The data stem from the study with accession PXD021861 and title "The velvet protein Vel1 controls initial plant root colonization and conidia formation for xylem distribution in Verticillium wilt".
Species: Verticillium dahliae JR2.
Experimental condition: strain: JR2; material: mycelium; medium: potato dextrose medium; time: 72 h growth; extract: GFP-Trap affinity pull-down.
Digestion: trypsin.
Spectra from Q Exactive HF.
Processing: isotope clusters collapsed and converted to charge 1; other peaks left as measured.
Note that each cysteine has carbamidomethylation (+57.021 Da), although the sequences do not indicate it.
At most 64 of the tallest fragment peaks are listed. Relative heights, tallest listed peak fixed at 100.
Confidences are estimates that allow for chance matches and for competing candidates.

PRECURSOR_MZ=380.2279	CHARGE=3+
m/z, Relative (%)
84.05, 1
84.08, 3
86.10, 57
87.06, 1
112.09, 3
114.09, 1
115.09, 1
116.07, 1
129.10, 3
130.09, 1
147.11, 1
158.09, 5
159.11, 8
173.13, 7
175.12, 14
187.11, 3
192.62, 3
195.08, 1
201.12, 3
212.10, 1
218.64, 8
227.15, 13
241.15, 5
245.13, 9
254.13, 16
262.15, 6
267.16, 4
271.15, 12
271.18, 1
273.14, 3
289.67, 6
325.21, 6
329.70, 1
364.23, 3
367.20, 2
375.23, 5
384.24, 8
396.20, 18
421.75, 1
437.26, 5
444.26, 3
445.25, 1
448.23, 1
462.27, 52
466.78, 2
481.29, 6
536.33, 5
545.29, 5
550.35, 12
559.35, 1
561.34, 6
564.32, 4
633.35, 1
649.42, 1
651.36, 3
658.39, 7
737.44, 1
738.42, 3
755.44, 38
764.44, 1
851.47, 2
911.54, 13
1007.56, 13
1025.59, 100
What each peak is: [(175.12, "y1 +R"), (262.15, "y2 +S"), (375.23, "y3 +L"), (462.27, "y4 +S"), (561.34, "y5 +V"), (658.39, "y6 +P"), (329.70, "y6 2+"), (755.44, "y7 +P"), (911.54, "y8 +R"), (1025.59, "y9 +N"), (384.24, "b3 +INR"), (192.62, "b3 2+"), (481.29, "b4 +P"), (241.15, "b4 2+"), (289.67, "b5 2+ +P"), (764.44, "b7 +VS"), (158.09, "y1-NH3"), (245.13, "y2-NH3"), (444.26, "y4-H2O"), (445.25, "y4-NH3"), (737.44, "y7-H2O"), (738.42, "y7-NH3"), (159.11, "internal VS-CO"), (173.13, "internal SL-CO"), (187.11, "internal VS"), (201.12, "internal SL"), (271.15, "internal NR"), (86.10, "imm L/I"), (87.06, "imm N"), (112.09, "imm R-NH3")]
Candidate: INRPPVSLSR [very high]
Mods: none
Elemental formula: C49H87N17O14
Theoretical neutral mass: 1137.6618 Da
Precursor mass error: +0.0 ppm
From protein: Large ribosomal subunit protein uL15/eL18 domain-containing protein (BJF96_g996, A0A2J8CGE8)
Protein's organism: Verticillium dahliae
Precursor neutral mass: 1137.662 Da
Order taken from the database: none